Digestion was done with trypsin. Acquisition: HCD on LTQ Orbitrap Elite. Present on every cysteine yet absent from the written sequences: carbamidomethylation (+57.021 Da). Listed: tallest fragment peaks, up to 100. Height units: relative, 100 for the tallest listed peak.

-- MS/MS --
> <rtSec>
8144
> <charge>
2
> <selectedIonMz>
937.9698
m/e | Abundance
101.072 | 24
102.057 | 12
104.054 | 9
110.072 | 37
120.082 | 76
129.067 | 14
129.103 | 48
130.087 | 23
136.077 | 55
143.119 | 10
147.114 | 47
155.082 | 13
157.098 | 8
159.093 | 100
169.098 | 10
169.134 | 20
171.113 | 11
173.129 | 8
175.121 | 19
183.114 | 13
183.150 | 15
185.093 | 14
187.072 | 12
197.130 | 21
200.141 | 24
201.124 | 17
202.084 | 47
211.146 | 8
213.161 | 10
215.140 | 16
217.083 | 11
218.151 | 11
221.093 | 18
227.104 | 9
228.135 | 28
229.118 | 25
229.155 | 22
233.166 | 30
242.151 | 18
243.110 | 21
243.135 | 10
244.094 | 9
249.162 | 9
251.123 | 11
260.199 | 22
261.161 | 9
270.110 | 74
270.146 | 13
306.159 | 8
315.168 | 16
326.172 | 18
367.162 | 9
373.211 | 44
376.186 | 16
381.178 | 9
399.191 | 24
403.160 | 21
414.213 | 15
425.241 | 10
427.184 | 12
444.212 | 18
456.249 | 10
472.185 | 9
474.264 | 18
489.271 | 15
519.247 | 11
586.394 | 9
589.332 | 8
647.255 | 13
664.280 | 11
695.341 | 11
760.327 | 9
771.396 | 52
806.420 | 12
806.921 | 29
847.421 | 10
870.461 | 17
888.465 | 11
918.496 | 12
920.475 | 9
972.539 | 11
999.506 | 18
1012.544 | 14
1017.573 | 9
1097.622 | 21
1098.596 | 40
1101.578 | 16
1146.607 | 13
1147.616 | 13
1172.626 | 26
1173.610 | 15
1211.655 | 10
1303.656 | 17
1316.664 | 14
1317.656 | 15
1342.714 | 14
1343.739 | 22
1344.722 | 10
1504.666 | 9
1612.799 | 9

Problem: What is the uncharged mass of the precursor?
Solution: 1873.925 Da [(m/z − 1.00728) × 2].

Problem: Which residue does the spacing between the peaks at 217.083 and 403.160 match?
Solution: Subtraction gives 186.077, which matches the residue mass of tryptophan (W) (186.079).

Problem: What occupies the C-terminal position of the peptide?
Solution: K = lysine.

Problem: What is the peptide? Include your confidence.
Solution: TDWFNIVEVPAETPEK
Assignment confidence: firm
Other candidates: none

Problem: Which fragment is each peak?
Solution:
147.11 y1
373.21 y3
474.26 y4
771.40 y7
870.46 y8
999.51 y9
1098.60 y10
1211.66 y11
217.08 b2
403.16 b3
664.28 b5
129.10 y1-H2O
130.09 y1-NH3
456.25 y4-H2O
647.26 b5-NH3
760.33 b6-NH3
326.17 internal EVP
399.19 internal PAET
425.24 internal VEVP
102.06 imm E
120.08 imm F
159.09 imm W

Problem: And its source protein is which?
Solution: RNA-binding ribosome biosynthesis protein (MAK21, Q5ANI8), residues 230 to 245.